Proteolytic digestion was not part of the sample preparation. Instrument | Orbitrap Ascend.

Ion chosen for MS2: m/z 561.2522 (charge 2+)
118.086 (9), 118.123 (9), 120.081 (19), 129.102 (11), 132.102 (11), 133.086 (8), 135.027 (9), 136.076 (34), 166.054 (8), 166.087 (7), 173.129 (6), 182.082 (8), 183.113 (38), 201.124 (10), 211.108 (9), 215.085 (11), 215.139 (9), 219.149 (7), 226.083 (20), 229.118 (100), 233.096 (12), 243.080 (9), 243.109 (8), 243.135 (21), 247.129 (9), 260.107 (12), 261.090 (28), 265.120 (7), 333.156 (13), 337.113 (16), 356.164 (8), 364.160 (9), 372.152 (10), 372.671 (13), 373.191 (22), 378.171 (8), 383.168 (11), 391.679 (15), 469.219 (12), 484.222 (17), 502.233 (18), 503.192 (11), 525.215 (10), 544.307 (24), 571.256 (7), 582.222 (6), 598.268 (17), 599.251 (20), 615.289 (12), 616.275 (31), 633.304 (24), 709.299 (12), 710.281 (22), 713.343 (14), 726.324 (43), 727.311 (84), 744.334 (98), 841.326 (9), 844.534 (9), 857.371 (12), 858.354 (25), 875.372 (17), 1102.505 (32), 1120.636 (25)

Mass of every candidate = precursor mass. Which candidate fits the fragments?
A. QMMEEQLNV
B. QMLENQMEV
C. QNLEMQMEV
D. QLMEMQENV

It's B: QMLENQMEV.

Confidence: secure
Peak labels: {"y_1": 118.086, "int LE-CO": 215.139, "y_2-H2O": 229.118, "int ME-CO": 233.096, "b_2-NH3": 243.080, "int NQ": 243.109, "int LE": 243.135, "y_2": 247.129, "b_2": 260.107, "int ME": 261.090, "b_3-NH3": 356.164, "int ENQ": 372.152, "b_3": 373.191, "y_3": 378.171, "b_4-H2O": 484.222, "b_4": 502.233, "int ENQM": 503.192, "b_5-H2O": 598.268, "b_5-NH3": 599.251, "b_5": 616.275, "b_6-H2O": 726.324, "b_6-NH3": 727.311, "b_6": 744.334, "b_7-H2O": 857.371, "b_7-NH3": 858.354, "b_7": 875.372}